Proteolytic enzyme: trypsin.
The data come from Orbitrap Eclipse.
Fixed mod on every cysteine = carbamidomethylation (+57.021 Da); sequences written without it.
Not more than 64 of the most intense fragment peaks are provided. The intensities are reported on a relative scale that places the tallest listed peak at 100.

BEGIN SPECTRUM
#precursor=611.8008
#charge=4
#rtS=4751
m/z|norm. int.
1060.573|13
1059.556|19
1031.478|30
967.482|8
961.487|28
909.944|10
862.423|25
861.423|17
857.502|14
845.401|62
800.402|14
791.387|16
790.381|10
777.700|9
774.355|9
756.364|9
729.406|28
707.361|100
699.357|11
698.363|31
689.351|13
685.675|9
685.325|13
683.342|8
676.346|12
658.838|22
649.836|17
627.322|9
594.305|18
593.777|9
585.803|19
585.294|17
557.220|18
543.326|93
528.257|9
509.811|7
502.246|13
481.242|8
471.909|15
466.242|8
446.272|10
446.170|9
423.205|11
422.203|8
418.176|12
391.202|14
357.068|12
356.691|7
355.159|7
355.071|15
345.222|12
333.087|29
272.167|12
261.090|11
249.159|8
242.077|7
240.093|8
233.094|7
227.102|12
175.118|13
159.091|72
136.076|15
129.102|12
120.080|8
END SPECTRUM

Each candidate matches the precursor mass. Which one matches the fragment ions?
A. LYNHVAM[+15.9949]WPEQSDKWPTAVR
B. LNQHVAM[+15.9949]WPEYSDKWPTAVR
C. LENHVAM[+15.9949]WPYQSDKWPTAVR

Choice A, LYNHVAM[+15.9949]WPEQSDKWPTAVR.

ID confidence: firm, 99%
Interpreted peaks:
| m/z | ion |
|---|---|
| 175.118 | y1 |
| 345.222 | y3 |
| 446.272 | y4 |
| 543.326 | y5 |
| 272.167 | y5++ |
| 729.406 | y6 |
| 857.502 | y7 |
| 1059.556 | y9 |
| 594.305 | y10++ |
| 658.838 | y11++ |
| 707.361 | y12++ |
| 471.909 | y12+++ |
| 800.402 | y13++ |
| 685.325 | y17+++ |
| 777.700 | y19+++ |
| 391.202 | b3 |
| 528.257 | b4 |
| 627.322 | b5 |
| 698.363 | b6 |
| 845.401 | b7 |
| 423.205 | b7++ |
| 1031.478 | b8 |
| 356.691 | y6-NH3++ |
| 585.803 | y10-NH3++ |
| 649.836 | y11-H2O++ |
| 791.387 | y13-H2O++ |
| 967.482 | b8-CH4SO |
| 249.159 | a2 |
| 227.102 | internal PE |
| 355.159 | internal PEQ |
| 557.220 | internal PEQSD |
| 136.076 | immonium Y |
| 159.091 | immonium W |